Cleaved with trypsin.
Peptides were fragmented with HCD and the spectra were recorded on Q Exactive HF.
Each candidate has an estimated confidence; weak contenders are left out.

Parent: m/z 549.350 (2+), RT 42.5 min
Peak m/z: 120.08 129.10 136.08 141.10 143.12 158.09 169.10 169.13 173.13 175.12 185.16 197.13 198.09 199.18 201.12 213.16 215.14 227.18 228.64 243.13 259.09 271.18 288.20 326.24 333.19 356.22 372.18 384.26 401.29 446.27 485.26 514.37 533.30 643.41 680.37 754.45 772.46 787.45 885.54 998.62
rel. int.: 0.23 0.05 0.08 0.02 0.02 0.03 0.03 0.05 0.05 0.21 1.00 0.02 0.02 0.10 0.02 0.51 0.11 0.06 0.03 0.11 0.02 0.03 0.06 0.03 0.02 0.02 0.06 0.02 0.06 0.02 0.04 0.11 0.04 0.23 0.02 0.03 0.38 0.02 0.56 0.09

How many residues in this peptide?
9 residues.

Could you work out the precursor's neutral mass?
The m/z less the proton mass (1.00728), all multiplied by 2, is 1096.685 Da.

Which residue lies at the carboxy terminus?
The residue is arginine (R).

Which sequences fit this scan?
VLLEELILR, high, 99%

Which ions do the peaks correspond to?
158.09 is y1-NH3+; 175.12 is y1+; 185.16 is a2+; 199.18 is int(LL-CO); 213.16 is b2+; 215.14 is int(LE-CO); 227.18 is int(LL); 243.13 is int(LE); 259.09 is int(EE); 271.18 is y2-NH3+; 288.20 is y2+; 326.24 is b3+; 356.22 is int(LLE); 372.18 is int(LEE); 384.26 is y3-NH3+; 401.29 is y3+; 485.26 is int(LLEE); 514.37 is y4+; 643.41 is y5+; 754.45 is y6-H2O+; 772.46 is y6+; 885.54 is y7+; 998.62 is y8+

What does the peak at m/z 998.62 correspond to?
m/z 998.62 represents y8+, namely the last 8 residues (LLEELILR), charge 1+.

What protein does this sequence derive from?
glucuronosyltransferase (UGT2A1, A0A8V0XIM9), residues 333 to 341.

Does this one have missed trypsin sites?
Missed sites: 0.

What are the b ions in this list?
b2 and b3.